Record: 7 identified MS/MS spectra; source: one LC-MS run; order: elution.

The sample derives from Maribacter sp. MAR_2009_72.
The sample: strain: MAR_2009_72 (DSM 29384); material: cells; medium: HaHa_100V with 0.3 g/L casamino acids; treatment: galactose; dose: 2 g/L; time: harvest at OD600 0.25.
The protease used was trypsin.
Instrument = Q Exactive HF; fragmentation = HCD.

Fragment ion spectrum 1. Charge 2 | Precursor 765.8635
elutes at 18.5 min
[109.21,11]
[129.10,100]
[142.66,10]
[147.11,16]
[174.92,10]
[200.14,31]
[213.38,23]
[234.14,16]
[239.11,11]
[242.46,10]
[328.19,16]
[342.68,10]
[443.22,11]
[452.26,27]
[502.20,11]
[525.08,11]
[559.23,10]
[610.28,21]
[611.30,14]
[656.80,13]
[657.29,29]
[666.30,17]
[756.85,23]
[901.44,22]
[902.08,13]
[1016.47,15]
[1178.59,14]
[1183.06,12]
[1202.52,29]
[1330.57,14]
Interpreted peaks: y(1) +K at 147.11 | y(2) +S at 234.14 | y(5) +DNF at 610.28 | y(7) +YK at 901.44 | y(8) +D at 1016.47 | y(10) +DA at 1202.52 | y(11) +Q at 1330.57 | b(2) +AK at 200.14 | b(3) +Q at 328.19 | b(4) +D at 443.22 | y(1)-18 at 129.10 | y(11)-18^2 at 656.80 | y(11)-17^2 at 657.29 | parent-17^2 at 756.85
Potential peptides:
- AKQDADYKDNFSK via the M+1 peak 99%
Bonds covered: 8 of 12
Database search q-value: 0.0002
Order not fixed by the main ion series: A1-K2, Y7-K8, D9-F11

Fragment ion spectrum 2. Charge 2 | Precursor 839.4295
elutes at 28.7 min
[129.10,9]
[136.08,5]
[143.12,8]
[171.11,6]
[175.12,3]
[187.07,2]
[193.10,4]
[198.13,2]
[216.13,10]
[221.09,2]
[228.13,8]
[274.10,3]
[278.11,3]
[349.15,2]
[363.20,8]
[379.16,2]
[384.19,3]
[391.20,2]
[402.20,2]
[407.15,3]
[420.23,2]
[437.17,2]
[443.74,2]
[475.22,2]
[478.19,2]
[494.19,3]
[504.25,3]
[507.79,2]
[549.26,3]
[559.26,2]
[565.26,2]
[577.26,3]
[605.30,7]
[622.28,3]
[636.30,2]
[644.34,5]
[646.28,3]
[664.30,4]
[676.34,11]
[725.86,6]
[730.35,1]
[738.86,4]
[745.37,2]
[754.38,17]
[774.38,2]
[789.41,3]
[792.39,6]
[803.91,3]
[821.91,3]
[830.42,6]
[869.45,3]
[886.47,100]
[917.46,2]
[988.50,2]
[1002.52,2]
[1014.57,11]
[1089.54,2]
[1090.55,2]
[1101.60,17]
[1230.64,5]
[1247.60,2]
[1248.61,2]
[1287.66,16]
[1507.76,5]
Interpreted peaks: y(1) +R at 175.12 | y(4) +NNT at 504.25 | y(5) +T at 605.30 | y(6) +A at 676.34 | y(7) +I at 789.41 | y(8) +P at 886.47 | y(8)^2 at 443.74 | y(9) +K at 1014.57 | y(9)^2 at 507.79 | y(10) +S at 1101.60 | y(11) +E at 1230.64 | y(12) +G at 1287.66 | y(12)^2 at 644.34 | y(13)^2 +Y at 725.86 | y(14) +G at 1507.76 | y(14)^2 at 754.38 | y(15)^2 +V at 803.91 | b(2) +AV at 171.11 | b(3) +G at 228.13 | b(4) +Y at 391.20 | b(6) +GE at 577.26 | b(7) +S at 664.30 | b(8) +K at 792.39 | b(10) +PI at 1002.52 | y(8)-17 at 869.45 | y(14)-18^2 at 745.37 | b(7)-18 at 646.28 | b(8)-18 at 774.38 | a(2) at 143.12 | a(4) at 363.20 | a(6) at 549.26 | a(7) at 636.30 | parent-18^2 at 830.42 | internal GE at 187.07 | internal GY-28 at 193.10 | internal SK-18 at 198.13 | internal SK at 216.13 | internal GY at 221.09 | internal GES at 274.10 | internal GYG at 278.11 | internal GESK at 402.20 | internal GYGE at 407.15 | internal YGES at 437.17 | immonium Y at 136.08
Potential peptides:
- AVGYGESKPIATNNTR 99%
Bonds covered: 13 of 15
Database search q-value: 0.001
Order not fixed by the main ion series: N13-T15

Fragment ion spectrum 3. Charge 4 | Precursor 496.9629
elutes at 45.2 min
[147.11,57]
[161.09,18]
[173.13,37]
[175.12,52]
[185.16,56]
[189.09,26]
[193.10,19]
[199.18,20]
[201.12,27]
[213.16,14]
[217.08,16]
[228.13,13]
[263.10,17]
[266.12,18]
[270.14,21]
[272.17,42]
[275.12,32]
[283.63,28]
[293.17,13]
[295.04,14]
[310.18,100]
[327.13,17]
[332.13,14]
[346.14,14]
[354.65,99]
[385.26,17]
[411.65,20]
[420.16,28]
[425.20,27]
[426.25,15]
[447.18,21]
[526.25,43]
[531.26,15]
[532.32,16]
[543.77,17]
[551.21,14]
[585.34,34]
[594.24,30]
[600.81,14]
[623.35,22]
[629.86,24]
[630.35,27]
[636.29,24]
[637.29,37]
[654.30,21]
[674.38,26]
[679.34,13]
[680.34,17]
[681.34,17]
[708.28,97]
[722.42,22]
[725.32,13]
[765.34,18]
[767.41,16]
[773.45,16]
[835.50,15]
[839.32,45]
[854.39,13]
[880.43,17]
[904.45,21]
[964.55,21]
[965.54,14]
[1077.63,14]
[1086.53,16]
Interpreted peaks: y(1) +K at 147.11 | y(2) +Y at 310.18 | y(3) +D at 425.20 | y(4) +T at 526.25 | b(2) +HH at 275.12 | b(4) +DG at 447.18 | b(5) +F at 594.24 | b(6) +N at 708.28 | b(6)^2 at 354.65 | b(7) +M at 839.32 | b(7)^2 at 420.16 | b(9)^2 +FD at 551.21 | y(5)-18 at 636.29 | y(5)-17 at 637.29 | y(6)-17 at 765.34 | b(7)-17^2 at 411.65 | internal DT-28 at 189.09 | internal DT at 217.08 | internal FD at 263.10
Potential peptides:
- HHDGFNMFDTQQTDYK via the M+1 peak 99%
Bonds covered: 10 of 15
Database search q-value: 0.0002
Order not fixed by the main ion series: D3-G4, F8-D9, T10-Q12

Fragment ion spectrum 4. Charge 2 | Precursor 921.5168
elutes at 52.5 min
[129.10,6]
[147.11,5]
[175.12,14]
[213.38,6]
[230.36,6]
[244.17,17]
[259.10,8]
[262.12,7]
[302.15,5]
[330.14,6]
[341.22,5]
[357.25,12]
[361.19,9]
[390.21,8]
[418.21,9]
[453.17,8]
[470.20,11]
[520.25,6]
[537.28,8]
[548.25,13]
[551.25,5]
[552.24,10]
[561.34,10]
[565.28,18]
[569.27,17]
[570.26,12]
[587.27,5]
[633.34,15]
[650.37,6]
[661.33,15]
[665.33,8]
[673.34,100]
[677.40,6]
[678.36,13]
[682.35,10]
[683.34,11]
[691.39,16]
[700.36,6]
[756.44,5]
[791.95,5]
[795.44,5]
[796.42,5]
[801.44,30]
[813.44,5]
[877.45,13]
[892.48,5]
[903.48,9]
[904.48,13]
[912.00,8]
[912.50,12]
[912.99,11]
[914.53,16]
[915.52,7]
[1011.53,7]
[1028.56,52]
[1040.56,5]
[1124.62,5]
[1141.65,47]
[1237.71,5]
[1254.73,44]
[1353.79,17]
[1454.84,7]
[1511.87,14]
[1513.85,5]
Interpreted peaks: y(1) +R at 175.12 | y(3) +SQ at 390.21 | y(5) +PW at 673.34 | y(6) +K at 801.44 | y(7) +L at 914.53 | y(8) +N at 1028.56 | y(9) +I at 1141.65 | y(10) +L at 1254.73 | y(11) +V at 1353.79 | y(11)^2 at 677.40 | y(12) +T at 1454.84 | y(13) +G at 1511.87 | y(13)^2 at 756.44 | y(14)^2 +A at 791.95 | b(3) +GSN at 259.10 | b(4) +A at 330.14 | b(7) +GTV at 587.27 | b(8) +L at 700.36 | b(9) +I at 813.44 | b(11) +NL at 1040.56 | y(8)-17 at 1011.53 | y(9)-17 at 1124.62 | y(10)-17 at 1237.71 | b(6)-18 at 470.20 | b(7)-18 at 569.27 | b(8)-18 at 682.35 | b(8)-17 at 683.34 | b(9)-18 at 795.44 | b(9)-17 at 796.42 | a(4) at 302.15 | parent-18^2 at 912.00 | parent-17^2 at 912.50 | internal LIN at 341.22
Potential peptides:
- GSNAGTVLINLKPWSQR via the M+1 peak 90%
Bonds covered: 12 of 16
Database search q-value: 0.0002
Protein match: Hydrophobic/amphiphilic exporter-1, HAE1 family (SAMN05192540_0978, A0A1H4KKJ0)
Order not fixed by the main ion series: G1-N3, P13-W14, S15-Q16

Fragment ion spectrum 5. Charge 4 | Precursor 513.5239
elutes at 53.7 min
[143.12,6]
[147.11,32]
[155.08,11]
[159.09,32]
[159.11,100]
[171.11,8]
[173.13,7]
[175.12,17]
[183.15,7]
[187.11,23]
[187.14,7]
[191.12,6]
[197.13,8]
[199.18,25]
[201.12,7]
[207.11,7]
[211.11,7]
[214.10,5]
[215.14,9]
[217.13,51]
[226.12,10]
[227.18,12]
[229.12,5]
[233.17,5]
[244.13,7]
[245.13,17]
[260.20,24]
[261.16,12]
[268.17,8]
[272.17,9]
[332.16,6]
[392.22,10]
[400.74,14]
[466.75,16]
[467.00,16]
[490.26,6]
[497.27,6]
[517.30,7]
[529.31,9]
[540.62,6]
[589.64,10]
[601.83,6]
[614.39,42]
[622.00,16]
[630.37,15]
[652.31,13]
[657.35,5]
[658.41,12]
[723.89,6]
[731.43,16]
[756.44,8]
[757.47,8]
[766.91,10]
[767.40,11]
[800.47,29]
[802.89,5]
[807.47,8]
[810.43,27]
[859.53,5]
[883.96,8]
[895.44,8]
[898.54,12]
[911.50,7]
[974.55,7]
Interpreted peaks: y(1) +K at 147.11 | y(2) +I at 260.20 | y(4) +QE at 517.30 | y(5) +L at 630.37 | y(6) +T at 731.43 | y(7) +K at 859.53 | y(8) +D at 974.55 | y(10)^2 +DL at 601.83 | y(13)^2 +SKD at 766.91 | y(14)^2 +S at 810.43 | y(14)^3 at 540.62 | y(15)^2 +F at 883.96 | y(15)^3 at 589.64 | y(16)^3 +P at 622.00 | y(16)^4 at 466.75 | b(2) +SV at 187.11 | b(14)^2 at 767.40 | a(2) at 159.11 | internal PFS at 332.16 | y(16)^4 13C at 467.00
Potential peptides:
- SVPFSSKDDLDKTLQEIK via the M+1 peak 99%
Bonds covered: 12 of 17
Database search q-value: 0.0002
Order not fixed by the main ion series: S1-V2, S6-D8, D9-L10, Q15-E16

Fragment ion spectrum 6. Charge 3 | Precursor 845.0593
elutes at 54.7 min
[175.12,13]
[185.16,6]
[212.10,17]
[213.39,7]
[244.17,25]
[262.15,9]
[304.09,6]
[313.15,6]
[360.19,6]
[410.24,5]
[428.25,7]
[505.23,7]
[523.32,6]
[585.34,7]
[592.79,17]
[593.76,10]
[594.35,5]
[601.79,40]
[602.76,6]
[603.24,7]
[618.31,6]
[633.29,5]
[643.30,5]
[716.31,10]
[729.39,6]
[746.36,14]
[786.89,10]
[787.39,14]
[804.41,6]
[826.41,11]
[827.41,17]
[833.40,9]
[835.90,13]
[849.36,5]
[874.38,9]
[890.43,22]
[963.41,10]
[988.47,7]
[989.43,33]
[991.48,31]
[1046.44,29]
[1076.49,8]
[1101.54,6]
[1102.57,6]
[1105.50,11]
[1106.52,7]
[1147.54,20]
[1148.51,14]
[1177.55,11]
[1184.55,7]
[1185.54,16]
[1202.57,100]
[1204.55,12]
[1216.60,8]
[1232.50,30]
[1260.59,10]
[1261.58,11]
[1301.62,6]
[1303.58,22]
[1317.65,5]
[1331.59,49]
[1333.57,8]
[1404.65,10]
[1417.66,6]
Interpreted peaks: y(1) +R at 175.12 | y(2) +S at 262.15 | y(4) +NE at 505.23 | y(8) at 833.40 | y(9) +G at 890.43 | y(10) +T at 991.48 | y(12) +PN at 1202.57 | y(12)^2 at 601.79 | b(5) at 603.24 | b(6) +L at 716.31 | b(8) +GT at 874.38 | b(9) +N(deam) at 989.43 | b(10) +G at 1046.44 | b(11) +W at 1232.50 | b(12) +V at 1331.59 | y(12)-18 at 1184.55 | y(12)-17 at 1185.54 | y(12)-18^2 at 592.79 | a(12) at 1303.58 | internal PN at 212.10 | internal PNT at 313.15
Potential peptides:
- DDRTDLGTN(deam)GWVPNTGSGAINESR 95%
Bonds covered: 13 of 23
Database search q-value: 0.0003
Order not fixed by the main ion series: D1-D5, G7-T8, P13-N14, S17-I20, N21-E22

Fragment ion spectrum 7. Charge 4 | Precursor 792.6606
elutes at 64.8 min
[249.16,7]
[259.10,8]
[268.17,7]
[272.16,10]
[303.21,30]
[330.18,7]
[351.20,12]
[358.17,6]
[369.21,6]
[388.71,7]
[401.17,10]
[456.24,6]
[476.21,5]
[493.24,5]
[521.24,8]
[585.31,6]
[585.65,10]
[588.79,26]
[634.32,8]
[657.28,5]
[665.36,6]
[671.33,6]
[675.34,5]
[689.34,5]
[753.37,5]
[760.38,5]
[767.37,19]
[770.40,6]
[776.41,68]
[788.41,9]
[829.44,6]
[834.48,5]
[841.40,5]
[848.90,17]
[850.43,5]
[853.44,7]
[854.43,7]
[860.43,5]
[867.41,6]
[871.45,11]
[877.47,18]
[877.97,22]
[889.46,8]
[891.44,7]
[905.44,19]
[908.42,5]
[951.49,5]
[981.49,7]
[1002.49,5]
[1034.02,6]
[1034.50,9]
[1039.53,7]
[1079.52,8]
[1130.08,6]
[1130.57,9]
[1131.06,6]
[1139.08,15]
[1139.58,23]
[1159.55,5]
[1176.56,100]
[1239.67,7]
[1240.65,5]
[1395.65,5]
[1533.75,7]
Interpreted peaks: y(2) +KR at 303.21 | y(6) at 776.41 | y(6)^2 at 388.71 | y(7) +D at 891.44 | y(9) +ST at 1079.52 | y(10) +P at 1176.56 | y(10)^2 at 588.79 | y(14) at 1533.75 | y(14)^2 at 767.37 | y(15)^2 +Y at 848.90 | y(16)^2 +L at 905.44 | y(19)^2 +GTV at 1034.02 | y(21)^2 +PL at 1139.08 | b(3) +SIA at 272.16 | b(7) at 675.34 | b(8) +L at 788.41 | b(9) +T at 889.46 | y(10)-17 at 1159.55 | y(21)-18^2 at 1130.08 | y(21)-17^2 at 1130.57 | b(5)-18 at 456.24 | b(8)-18 at 770.40 | b(9)-18 at 871.45 | b(12)-17 at 1139.58 | b(13)-18 at 1239.67 | b(13)-17 at 1240.65 | internal GSN at 259.10 | internal PLG at 268.17 | internal GSNV at 358.17 | internal TPLG at 369.21 | internal PSTD at 401.17
Potential peptides:
- SIATTSNLTPLGTVLYGSNVPSTDPNFDKR via the M+2 peak 90%
Bonds covered: 13 of 29
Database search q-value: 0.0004
Order not fixed by the main ion series: S1-A3, T4-N7, P10-L11, G12-V14, G17-V20, S22-T23, P25-D28, K29-R30